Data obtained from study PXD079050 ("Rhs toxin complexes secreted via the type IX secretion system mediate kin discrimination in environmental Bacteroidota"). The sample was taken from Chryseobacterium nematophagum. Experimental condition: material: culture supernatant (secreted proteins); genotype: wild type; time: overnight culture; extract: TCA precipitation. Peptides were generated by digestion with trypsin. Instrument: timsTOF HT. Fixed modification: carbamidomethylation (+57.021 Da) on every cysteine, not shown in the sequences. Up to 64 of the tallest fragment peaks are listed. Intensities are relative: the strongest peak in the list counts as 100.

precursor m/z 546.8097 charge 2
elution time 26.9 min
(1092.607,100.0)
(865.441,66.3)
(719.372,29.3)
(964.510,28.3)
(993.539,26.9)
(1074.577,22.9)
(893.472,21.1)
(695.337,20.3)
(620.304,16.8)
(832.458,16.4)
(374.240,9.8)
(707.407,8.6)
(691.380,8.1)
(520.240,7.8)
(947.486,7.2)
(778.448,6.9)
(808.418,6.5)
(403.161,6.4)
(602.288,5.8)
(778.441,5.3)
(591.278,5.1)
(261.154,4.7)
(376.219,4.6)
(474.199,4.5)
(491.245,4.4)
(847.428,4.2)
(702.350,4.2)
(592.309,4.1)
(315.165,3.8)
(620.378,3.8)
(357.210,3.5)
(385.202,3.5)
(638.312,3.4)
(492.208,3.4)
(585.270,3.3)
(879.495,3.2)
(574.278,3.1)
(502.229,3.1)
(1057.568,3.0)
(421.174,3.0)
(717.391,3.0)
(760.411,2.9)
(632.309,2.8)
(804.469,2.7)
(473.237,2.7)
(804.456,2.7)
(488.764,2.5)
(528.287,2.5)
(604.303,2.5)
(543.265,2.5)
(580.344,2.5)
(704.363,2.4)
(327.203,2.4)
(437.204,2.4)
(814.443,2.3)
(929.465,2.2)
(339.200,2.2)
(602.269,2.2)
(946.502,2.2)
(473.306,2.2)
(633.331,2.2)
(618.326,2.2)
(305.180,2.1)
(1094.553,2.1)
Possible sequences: {"KADASFVLNK": 0.99}
Chemical formula: C49H81N13O15 | Error: +6.7 ppm | Matched intensity: 54% | Bond coverage: 9 of 9 | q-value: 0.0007 | Neutral mass: 1091.605 Da | Residues whose order the peaks leave open: none
Assigned peaks: y2 261.154, y3 374.240, y4 473.306, y5 620.378, y6 707.407, y7 778.448, y8 893.472, y9 964.510, b3 315.165, b5 473.237, b6 620.304, b7 719.372, b8 832.458, b9 946.502, y3-NH3 357.210, y9-NH3 947.486, b6-H2O 602.288, b7-NH3 702.350, b8-H2O 814.443, b9-NH3 929.465, a6 592.309, a7 691.380, a8 804.456, parent 1092.607, VLN internal 327.203, DASF internal 421.174
Probably co-isolated: VKGLGFDAASK/2 at m/z 546.81, with y3 305.180, y4 376.219, y5 491.245, y6 638.312, y7 695.337, b7 717.391, y8 808.418, y9 865.441, y10 993.539